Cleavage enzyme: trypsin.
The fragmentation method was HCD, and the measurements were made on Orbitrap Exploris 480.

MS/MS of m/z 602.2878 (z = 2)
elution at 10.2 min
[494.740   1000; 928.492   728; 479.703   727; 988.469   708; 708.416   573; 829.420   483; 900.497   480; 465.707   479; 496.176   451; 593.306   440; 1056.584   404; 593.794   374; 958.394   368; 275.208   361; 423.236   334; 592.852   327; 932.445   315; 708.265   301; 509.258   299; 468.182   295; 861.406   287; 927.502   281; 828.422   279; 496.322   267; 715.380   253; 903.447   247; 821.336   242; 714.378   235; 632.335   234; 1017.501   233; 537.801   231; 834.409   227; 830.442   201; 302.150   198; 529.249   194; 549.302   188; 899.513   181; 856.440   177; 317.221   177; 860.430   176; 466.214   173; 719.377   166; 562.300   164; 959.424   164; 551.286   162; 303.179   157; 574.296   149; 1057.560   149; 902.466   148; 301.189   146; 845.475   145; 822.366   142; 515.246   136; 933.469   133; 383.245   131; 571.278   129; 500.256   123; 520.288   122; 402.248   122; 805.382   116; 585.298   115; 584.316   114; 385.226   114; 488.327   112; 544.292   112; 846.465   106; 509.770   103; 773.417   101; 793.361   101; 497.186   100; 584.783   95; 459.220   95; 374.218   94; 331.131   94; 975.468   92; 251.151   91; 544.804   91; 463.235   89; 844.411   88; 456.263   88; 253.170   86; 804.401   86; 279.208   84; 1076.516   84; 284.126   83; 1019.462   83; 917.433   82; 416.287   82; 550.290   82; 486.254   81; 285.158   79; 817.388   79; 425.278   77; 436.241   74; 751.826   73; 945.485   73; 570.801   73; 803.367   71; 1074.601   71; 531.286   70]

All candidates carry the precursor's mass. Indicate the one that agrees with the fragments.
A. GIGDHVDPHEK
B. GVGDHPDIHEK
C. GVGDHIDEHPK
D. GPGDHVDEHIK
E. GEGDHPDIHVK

Option: E; peptide: GEGDHPDIHVK. Tally of matched b and y ions: 2 for A, 1 for B, 1 for C, 1 for D and 13 for E.

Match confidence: 0.90
Ions assigned: [(383.245, "y3"), (496.322, "y4"), (708.416, "y6"), (845.475, "y7"), (423.236, "y7 2+"), (1017.501, "y9"), (509.258, "y9 2+"), (496.176, "b5"), (708.265, "b7"), (821.336, "b8"), (958.394, "b9"), (479.703, "b9 2+"), (529.249, "b10 2+"), (828.422, "y7-NH3"), (500.256, "y9-H2O 2+"), (468.182, "a5"), (562.300, "internal PDIHV")]